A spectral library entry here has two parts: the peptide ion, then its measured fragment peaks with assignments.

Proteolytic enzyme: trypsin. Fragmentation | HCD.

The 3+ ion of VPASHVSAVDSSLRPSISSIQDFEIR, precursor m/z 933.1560
110.072	39	imm. H
120.081	22	imm. F
126.055	6	?
129.103	34	?
130.087	8	?
136.076	51	?
141.102	5	int PA-28
143.119	7	int AV-28
147.114	18	?
155.081	5	?
159.092	8	?
169.098	9	int PA
169.134	20	a2
171.113	5	int AV
175.120	33	y1
183.150	7	?
185.165	5	?
195.090	9	?
197.129	19	b2
200.139	6	?
201.125	8	int SL
209.142	6	int HV-28
215.140	7	?
225.100	15	int SH
227.102	6	?
229.118	5	?
237.136	11	int HV
244.166	7	?
249.161	23	?
250.159	7	b3-18
256.130	6	int PAS
268.168	8	b3
277.154	5	?
288.204	24	y2
324.171	7	int SHV
355.204	6	b4
358.152	5	?
365.195	7	?
393.193	13	int PASH
464.266	14	a5
474.250	8	b5-18
491.213	5	?
492.260	35	b5
563.332	11	a6
564.319	27	y4
591.329	18	b6
627.282	5	?
747.340	5	?
815.096	10	?
815.753	7	?
844.119	6	?
844.445	12	?
844.765	7	?
888.452	6	?
890.440	6	?
893.404	5	?
894.142	6	?
894.466	13	?
900.136	43	y25(3+)
915.478	6	?
916.455	8	?
917.460	8	?
917.991	33	y16(2+)
926.432	5	?
927.159	10	parent-18(3+)
963.492	7	b10
975.503	12	y17(2+)
976.988	5	?
1025.039	13	y18(2+)
1025.543	18	y18(2+) M+1
1060.564	15	y19(2+)
1061.551	13	?
1094.552	8	y9
1095.039	5	?
1095.562	9	y20-17(2+)
1104.080	100	y20(2+)
1106.552	5	?
1117.539	6	?
1118.092	6	?
1124.628	9	?
1144.570	6	?
1153.611	57	y21(2+)
1188.628	9	?
1194.538	5	?
1222.140	18	y22(2+)
1231.134	7	?
1255.655	6	b24(2+)
1257.155	6	y23-17(2+)
1257.610	5	?
1262.623	7	?
1263.603	5	?
1265.645	17	y23(2+)
1287.594	5	?
1301.185	24	y24(2+)
1302.638	14	?
1349.714	7	y25(2+)
1350.175	7	?
1391.730	15	y12
1392.713	9	?
1643.797	5	?
Estimated confidence: 0.99

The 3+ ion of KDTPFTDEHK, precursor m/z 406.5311
110.072	100	imm. H
112.087	8	?
115.087	5	?
116.071	4	?
120.081	63	imm. F
127.087	4	?
129.103	70	y1-18
130.087	24	y1-17
136.076	24	?
141.103	4	?
143.119	12	?
145.097	5	?
147.113	38	y1
156.078	10	?
157.134	14	?
158.093	10	?
164.070	4	?
171.114	8	?
173.134	9	?
175.120	46	?
181.098	5	?
181.132	5	?
185.129	5	?
187.145	3	?
189.087	4	?
199.109	6	?
201.124	3	?
203.121	4	?
207.623	3	?
215.140	9	?
217.083	3	?
217.136	4	?
221.103	3	?
226.119	4	b2-18
227.105	4	b2-17
233.132	3	?
237.124	8	?
243.135	5	?
244.131	4	b2
246.184	3	?
249.098	3	?
251.129	9	?
253.094	8	?
258.144	3	?
262.151	7	?
266.163	6	y2-18
267.110	5	?
276.102	8	?
284.173	10	y2
287.145	3	?
293.131	3	?
316.668	3	?
322.667	3	?
328.153	4	b3-17
338.185	8	?
341.188	5	?
345.180	7	b3
358.222	8	?
370.193	4	?
379.249	6	?
381.174	5	?
387.217	10	?
388.206	8	?
389.686	5	?
398.198	12	?
399.234	13	?
404.749	3	?
408.165	5	?
408.227	7	?
408.753	11	?
413.220	3	y3
424.222	4	b4-18
429.220	4	?
442.233	6	b4
459.274	3	?
474.229	4	?
484.232	4	?
528.243	7	y4
529.258	3	?
533.264	3	?
547.274	5	?
558.338	12	?
573.291	8	?
587.326	3	?
589.316	3	?
611.275	4	y5-18
615.300	5	?
618.389	3	?
629.289	12	y5
632.310	5	?
646.313	4	?
656.317	3	?
673.366	18	?
685.337	4	?
686.376	3	?
698.309	4	?
703.343	4	?
715.445	4	?
717.356	6	?
804.388	3	?
Estimated confidence: 0.99

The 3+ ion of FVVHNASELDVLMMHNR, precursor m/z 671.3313
110.072	45	imm. H
120.081	100	imm. F
129.103	39	?
130.087	14	?
136.076	79	?
147.113	36	?
157.134	10	?
159.093	10	?
169.135	10	?
173.129	15	?
175.120	49	y1
183.114	12	?
183.150	24	?
185.130	13	?
185.165	51	?
186.089	26	?
187.145	74	?
197.129	13	?
198.088	10	?
199.181	11	?
201.124	28	?
203.067	17	?
211.145	20	?
213.160	30	?
215.140	51	?
219.150	40	a2
226.120	16	?
228.136	13	?
229.121	14	?
247.145	27	b2
249.160	26	?
260.197	10	?
283.144	24	?
285.157	9	?
289.163	9	y2
290.117	12	?
299.172	11	?
316.151	48	?
325.188	10	?
389.185	16	?
426.223	21	y3
432.226	10	?
517.311	42	?
529.318	13	?
541.373	17	?
542.292	15	?
557.264	36	y4
557.810	12	?
558.281	9	?
589.350	17	?
599.317	29	?
626.283	9	?
630.394	17	?
668.358	10	b6
669.434	20	?
673.721	10	?
688.303	52	y5
699.388	70	?
712.404	12	?
715.384	10	?
719.333	42	?
737.368	10	b7-18
744.440	22	?
756.417	9	?
790.443	13	?
798.479	12	?
801.388	35	y6
805.400	22	?
811.475	15	?
813.424	18	?
832.419	38	?
841.451	12	?
858.482	73	?
866.410	13	b8-18
870.480	24	?
884.430	17	b8
897.468	14	?
900.466	11	y7
904.470	25	?
923.469	10	?
927.512	12	?
930.520	12	?
945.504	11	?
957.549	25	?
969.535	11	?
1015.500	16	y8
1017.521	11	?
1028.565	27	?
1033.539	22	?
1059.554	15	?
1061.583	15	?
1062.601	14	?
1095.591	10	?
1098.554	15	?
1112.540	25	b10
1114.582	24	?
1127.637	16	?
1128.615	13	?
1130.579	30	?
1211.614	10	b11
Estimated confidence: 0.99

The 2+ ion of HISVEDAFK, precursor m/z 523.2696
110.072	100	imm. H
112.087	6	?
113.072	3	?
115.087	6	?
116.071	3	?
120.081	55	imm. F
127.087	5	?
129.103	54	y1-18
130.066	3	?
130.087	26	y1-17
136.076	30	?
138.067	7	?
141.103	4	?
143.119	10	?
147.114	40	y1
155.081	3	?
157.134	8	?
158.093	8	?
159.093	6	?
159.113	8	int SV-28
166.062	5	?
169.098	4	int SV-18
171.113	6	?
171.150	15	?
173.129	11	int IS-28
175.120	39	?
178.135	10	?
183.114	4	int IS-18
185.132	3	?
185.166	17	?
187.108	7	int SV
197.129	4	?
199.109	4	?
199.145	3	?
199.181	5	?
201.124	11	int IS
206.130	3	?
213.161	5	?
215.139	4	?
221.129	16	?
223.156	64	a2
226.120	4	?
227.103	4	?
229.118	3	int VE
234.123	3	?
244.166	10	?
246.182	3	?
251.151	33	b2
252.151	9	?
253.149	3	?
257.167	5	?
294.183	15	y2
305.162	6	?
316.112	3	?
338.182	3	b3
365.222	11	y3
385.220	4	?
416.261	5	?
431.178	4	int SVED
472.253	5	?
480.249	6	y4
484.203	4	?
502.214	5	?
507.238	3	?
513.318	17	?
514.313	3	?
521.311	3	?
602.370	5	?
609.285	5	y5
616.385	5	?
642.361	10	?
643.356	6	?
646.358	3	?
676.392	3	?
681.321	9	b6
686.319	4	?
687.306	4	?
701.397	5	?
702.378	3	?
708.355	3	y6
717.396	4	?
724.372	3	?
727.468	7	?
731.409	4	?
733.404	8	?
734.373	3	?
752.362	6	b7
753.349	4	?
793.425	7	?
795.392	28	y7
801.493	4	?
815.400	4	?
816.351	3	?
832.421	12	?
845.452	8	?
846.442	8	?
847.435	4	?
850.429	3	?
864.386	3	?
908.477	11	y8
Estimated confidence: 0.99